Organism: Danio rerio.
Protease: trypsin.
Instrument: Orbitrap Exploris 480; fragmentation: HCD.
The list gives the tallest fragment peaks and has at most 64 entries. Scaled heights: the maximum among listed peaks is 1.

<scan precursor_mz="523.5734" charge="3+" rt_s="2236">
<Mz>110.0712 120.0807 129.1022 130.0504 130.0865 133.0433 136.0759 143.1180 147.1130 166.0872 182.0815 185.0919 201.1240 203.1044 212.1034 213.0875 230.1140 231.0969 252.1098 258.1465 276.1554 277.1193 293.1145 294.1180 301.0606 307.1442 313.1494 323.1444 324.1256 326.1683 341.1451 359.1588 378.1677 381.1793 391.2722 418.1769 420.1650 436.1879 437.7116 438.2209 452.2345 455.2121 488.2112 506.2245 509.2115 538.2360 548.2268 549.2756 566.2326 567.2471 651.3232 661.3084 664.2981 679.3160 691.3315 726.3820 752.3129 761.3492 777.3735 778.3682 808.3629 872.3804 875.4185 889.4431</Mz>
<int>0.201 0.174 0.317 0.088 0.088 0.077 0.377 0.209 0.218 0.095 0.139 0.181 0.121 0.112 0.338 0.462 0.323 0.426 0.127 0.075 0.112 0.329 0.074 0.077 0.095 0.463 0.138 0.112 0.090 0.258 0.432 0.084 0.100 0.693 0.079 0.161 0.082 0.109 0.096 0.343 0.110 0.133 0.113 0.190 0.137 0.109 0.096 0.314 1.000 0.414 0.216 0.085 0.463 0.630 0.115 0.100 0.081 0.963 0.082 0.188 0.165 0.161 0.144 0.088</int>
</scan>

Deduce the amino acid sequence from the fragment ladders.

The neutral mass is 1567.698 Da for the 3+ precursor at m/z 523.5734.

y ladder as read from the C-terminus, with water plus a proton (19.018) as the base:
y1 147.1130: +128.0952 = K
y2 307.1442: +160.0312 = C(+57.02)
y3 436.1879: +129.0437 = E
y4 549.2756: +113.0877 = L/I
y5 664.2981: +115.0225 = D
y6 761.3492: +97.0511 = P
MH+ - last y ion: 807.36 = a gap that this step does not resolve

b series, read from the N-terminus, beginning at a proton (1.007):
b(n) 252.1098: +251.1025 = a gap that fits H + N (order open)
b(n) 323.1444: +71.0346 = A
b(n) 509.2115: +186.0671 = a gap that fits W, or A + D, or E + G (order open)
b(n) 566.2326: +57.0211 = G
b(n) 679.3160: +113.0834 = L/I
b(n) 808.3629: +129.0469 = E

What the steps support is <gap 251.1025>A<gap 186.0671>GLEPDLEC(cam)K; they leave the rest open. L = Leu or Ile.

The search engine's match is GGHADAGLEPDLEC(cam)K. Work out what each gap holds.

GGH weighs 251.102, for the gap of 251.1025.
DA weighs 186.064, for the gap of 186.0671.
Calculated mass 1567.694 Da; observed 1567.698 Da.

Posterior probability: 99%
Fragment ions:
147.11: y1
307.14: y2
436.19: y3
549.28: y4
664.30: y5
761.35: y6
381.18: y6^2
252.11: b3
323.14: b4
509.21: b6
566.23: b7
679.32: b8
808.36: b9
129.10: y1-H2O
130.09: y1-NH3
418.18: y3-H2O
872.38: y7-H2O
420.17: b5-H2O
548.23: b7-H2O
661.31: b8-H2O
538.24: a7
651.32: a8
185.09: internal-PD-CO
213.09: internal-PD
455.21: internal-LEPD
110.07: Imm-H
133.04: Imm-C(cam)